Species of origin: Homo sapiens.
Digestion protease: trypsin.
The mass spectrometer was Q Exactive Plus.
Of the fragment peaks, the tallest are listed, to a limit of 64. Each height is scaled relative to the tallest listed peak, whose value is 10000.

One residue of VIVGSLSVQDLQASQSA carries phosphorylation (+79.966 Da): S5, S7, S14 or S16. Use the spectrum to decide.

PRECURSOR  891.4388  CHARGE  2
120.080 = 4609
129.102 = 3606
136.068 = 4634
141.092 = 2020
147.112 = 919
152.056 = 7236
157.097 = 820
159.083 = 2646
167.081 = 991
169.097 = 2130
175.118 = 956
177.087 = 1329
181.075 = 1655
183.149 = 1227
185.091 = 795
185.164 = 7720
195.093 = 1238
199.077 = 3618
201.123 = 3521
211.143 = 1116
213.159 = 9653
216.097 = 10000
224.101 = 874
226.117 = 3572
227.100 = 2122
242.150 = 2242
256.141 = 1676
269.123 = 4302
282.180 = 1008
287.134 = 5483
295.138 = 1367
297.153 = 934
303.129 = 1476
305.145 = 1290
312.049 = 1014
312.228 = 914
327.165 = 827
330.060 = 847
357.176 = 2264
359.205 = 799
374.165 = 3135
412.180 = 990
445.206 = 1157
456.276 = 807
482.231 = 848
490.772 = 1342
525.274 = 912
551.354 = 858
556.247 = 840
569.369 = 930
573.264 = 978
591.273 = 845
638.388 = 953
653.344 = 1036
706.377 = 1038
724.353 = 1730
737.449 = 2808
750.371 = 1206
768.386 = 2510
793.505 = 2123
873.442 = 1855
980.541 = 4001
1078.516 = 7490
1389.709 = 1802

A modification at S7 accounts for b(5) at 456.276 and b(6) at 569.369, whereas one at S5 does not. y(6) at 591.273 and b(10) at 1078.516: consistent with S7, not with S14. ion(s): y(2) at 177.087, y(3) at 305.145 and b(10) at 1078.516 | fits: S7 | does not fit: S16. The position is S7, as in VIVGSLS(+79.97)VQDLQASQSA.

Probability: 0.98
Peak assignments:
m/z 213.159: b(2)
m/z 185.164: a(2)
m/z 1078.516: b(10)
m/z 287.134: y(3)-H2O
m/z 980.541: b(10)-H3PO4
m/z 374.165: y(4)-H2O
m/z 737.449: b(8)-H3PO4
m/z 357.176: QDL internal
m/z 303.129: SQS internal
m/z 177.087: y(2)
m/z 305.145: y(3)
m/z 445.206: y(5)-H2O
m/z 573.264: y(6)-H2O
m/z 638.388: b(7)-H3PO4
m/z 569.369: b(6)
m/z 312.228: b(3)
m/z 551.354: b(6)-H2O
m/z 591.273: y(6)
m/z 456.276: b(5)